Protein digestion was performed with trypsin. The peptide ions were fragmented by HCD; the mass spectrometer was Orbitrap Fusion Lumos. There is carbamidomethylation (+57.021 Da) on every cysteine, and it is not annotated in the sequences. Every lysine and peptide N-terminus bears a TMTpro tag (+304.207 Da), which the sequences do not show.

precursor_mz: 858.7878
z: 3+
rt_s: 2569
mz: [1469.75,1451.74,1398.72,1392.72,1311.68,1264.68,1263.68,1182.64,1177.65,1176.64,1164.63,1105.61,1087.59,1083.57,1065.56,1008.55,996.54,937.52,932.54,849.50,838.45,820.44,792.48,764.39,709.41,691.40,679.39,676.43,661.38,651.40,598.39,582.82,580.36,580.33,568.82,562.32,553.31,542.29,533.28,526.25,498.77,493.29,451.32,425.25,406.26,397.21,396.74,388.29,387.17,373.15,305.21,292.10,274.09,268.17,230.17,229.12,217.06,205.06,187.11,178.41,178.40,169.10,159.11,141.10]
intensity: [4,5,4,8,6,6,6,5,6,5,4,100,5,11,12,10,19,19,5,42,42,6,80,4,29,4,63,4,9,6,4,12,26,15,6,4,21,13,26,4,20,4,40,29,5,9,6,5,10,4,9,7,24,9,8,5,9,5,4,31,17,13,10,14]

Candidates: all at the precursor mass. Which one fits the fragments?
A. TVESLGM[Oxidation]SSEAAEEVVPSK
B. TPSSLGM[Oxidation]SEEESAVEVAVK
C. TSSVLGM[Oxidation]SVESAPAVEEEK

C. b and y ion matches: 2 for A, 2 for B and 23 for C.

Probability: 99%
Matched peaks: 141.10 (AP-CO internal); 159.11 (SV-CO internal); 169.10 (AP internal); 187.11 (SV internal); 205.06 (GM[Oxidation] internal); 229.12 (VE internal); 268.17 (PAV internal); 274.09 (GM[Oxidation]S-H2O internal); 292.10 (GM[Oxidation]S internal); 305.21 (intact tag); 397.21 (PAVE internal); 406.26 (b1+); 451.32 (y1+); 493.29 (b2+); 526.25 (PAVEE internal); 553.31 (y7++); 562.32 (b3-H2O+); 580.33 (b3+); 580.36 (y2+); 651.40 (a4+); 661.38 (b4-H2O+); 679.39 (b4+); 691.40 (y3-H2O+); 709.41 (y3+); 792.48 (b5+); 820.44 (y4-H2O+); 838.45 (y4+); 849.50 (b6+); 932.54 (b7-CH4SO+); 937.52 (y5+); 996.54 (b7+); 1008.55 (y6+); 1065.56 (b8-H2O+); 1083.57 (b8+); 1087.59 (y7-H2O+); 1105.61 (y7+); 1164.63 (b9-H2O+); 1176.64 (y8+); 1177.65 (y8+ 13C); 1182.64 (b9+); 1263.68 (y9+); 1264.68 (y9+ 13C); 1311.68 (b10+); 1392.72 (y10+); 1398.72 (b11+); 1451.74 (b12-H2O+); 1469.75 (b12+)